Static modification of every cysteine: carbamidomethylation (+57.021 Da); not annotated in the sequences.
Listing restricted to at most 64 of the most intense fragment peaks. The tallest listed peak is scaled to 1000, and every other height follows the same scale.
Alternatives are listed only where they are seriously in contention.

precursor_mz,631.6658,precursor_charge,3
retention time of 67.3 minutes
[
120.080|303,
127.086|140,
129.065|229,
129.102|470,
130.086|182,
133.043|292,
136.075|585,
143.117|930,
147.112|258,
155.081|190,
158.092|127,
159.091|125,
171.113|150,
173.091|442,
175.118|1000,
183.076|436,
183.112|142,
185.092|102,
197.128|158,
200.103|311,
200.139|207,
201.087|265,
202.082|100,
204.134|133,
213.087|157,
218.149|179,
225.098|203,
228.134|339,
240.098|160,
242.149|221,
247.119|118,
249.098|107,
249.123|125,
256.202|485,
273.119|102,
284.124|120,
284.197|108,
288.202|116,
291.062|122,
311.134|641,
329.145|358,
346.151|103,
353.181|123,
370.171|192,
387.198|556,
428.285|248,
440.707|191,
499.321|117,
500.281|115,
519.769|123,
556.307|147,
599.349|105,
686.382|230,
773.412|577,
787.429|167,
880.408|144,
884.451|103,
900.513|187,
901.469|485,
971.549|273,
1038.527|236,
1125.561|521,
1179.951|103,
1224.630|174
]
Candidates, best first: {"(+26)-SSQIGAVVSHQSSVIPDR": "90%"}
Modified residues: an acetaldehyde adduct on the N-terminus
Mass error: +0.2 ppm
Bonds covered: 12 of 17
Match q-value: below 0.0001
Protein: Pyridoxine-5'-phosphate oxidase (PNPO, Q9NVS9)
Protein's organism: Homo sapiens
Neutral mass: 1891.976 Da
Residues the ladder does not order: S1-S2, I4-V7, P16-D17
What each peak is:
- 129.07: internal GA
- 143.12: internal IG-CO
- 158.09: y1-NH3
- 171.11: internal IG
- 173.09: a2
- 175.12: y1
- 183.08: b2-H2O
- 185.09: internal PD-CO
- 201.09: b2
- 213.09: internal PD
- 225.10: internal SH
- 228.13: internal GAV
- 242.15: internal QI
- 273.12: y2-NH3
- 311.13: b3-H2O
- 329.15: b3
- 370.17: y3-NH3
- 387.20: y3
- 500.28: y4
- 519.77: y9²⁺
- 599.35: y5
- 686.38: y6
- 773.41: y7
- 884.45: y8-NH3
- 901.47: y8
- 1038.53: y9
- 1125.56: y10
- 1224.63: y11

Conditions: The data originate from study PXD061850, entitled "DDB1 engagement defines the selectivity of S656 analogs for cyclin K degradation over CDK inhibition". Species of origin: Homo sapiens. The study characterises S656, a molecular glue degrader that drives CRL4-dependent degradation of cyclin K, found in a phenotypic screen of primary acute myeloid leukemia specimens. Whole-proteome mass spectrometry compared OCI-AML5 cells treated for 5 hours with 8 µM S656 or DMSO vehicle in biological triplicate. Digested with trypsin. These are HCD spectra acquired on Q Exactive HF.